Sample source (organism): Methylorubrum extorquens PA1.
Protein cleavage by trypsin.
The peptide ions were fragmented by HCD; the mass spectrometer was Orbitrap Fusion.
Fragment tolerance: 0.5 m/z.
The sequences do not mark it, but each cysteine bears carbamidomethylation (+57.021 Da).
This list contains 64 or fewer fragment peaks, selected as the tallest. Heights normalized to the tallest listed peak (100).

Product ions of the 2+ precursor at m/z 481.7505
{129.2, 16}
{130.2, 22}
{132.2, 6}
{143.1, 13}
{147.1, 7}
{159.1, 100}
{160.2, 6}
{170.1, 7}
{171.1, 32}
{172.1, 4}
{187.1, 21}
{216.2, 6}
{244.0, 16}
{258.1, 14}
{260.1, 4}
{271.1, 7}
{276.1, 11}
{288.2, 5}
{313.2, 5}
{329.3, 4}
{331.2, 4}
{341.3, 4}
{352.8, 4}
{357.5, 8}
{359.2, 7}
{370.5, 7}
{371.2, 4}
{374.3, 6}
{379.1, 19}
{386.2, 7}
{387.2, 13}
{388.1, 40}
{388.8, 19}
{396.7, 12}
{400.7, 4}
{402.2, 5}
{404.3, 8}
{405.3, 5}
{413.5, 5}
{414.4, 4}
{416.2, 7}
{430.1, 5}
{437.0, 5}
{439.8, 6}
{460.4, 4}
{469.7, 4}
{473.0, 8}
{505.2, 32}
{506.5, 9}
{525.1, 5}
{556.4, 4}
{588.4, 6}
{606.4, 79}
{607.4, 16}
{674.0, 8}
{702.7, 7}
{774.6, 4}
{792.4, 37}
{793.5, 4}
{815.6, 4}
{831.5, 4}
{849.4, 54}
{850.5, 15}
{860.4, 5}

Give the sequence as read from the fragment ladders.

Given a precursor m/z of 481.7505 and a charge of 2+, the neutral mass equals 961.486 Da.

y ions in order from the C-terminus, measured from water plus a proton (19.018):
y1 147.1: +128.1 = K/Q
y2 276.1: +129.0 = E
y3 404.3: +128.2 = K/Q
y4 505.2: +100.9 = T
y5 606.4: +101.2 = T
y6 792.4: +186.0 = W
y7 849.4: +57.0 = G
What is left from the last y ion to MH+: 113.1 = L/I

Sequence matched: LGWTTQEK (theoretical mass 961.487 Da). Caveat: nothing in these steps tells L from I or K from Q.

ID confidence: confident
Annotated peaks: 147.1 (y1); 276.1 (y2); 404.3 (y3); 505.2 (y4); 606.4 (y5); 792.4 (y6); 396.7 (y6^2); 849.4 (y7); 171.1 (b2); 129.2 (y1-H2O); 130.2 (y1-NH3); 387.2 (y3-NH3); 588.4 (y5-H2O); 831.5 (y7-H2O); 143.1 (a2); 159.1 (W immonium); 607.4 (y5 iso1); 793.5 (y6 iso1); 850.5 (y7 iso1)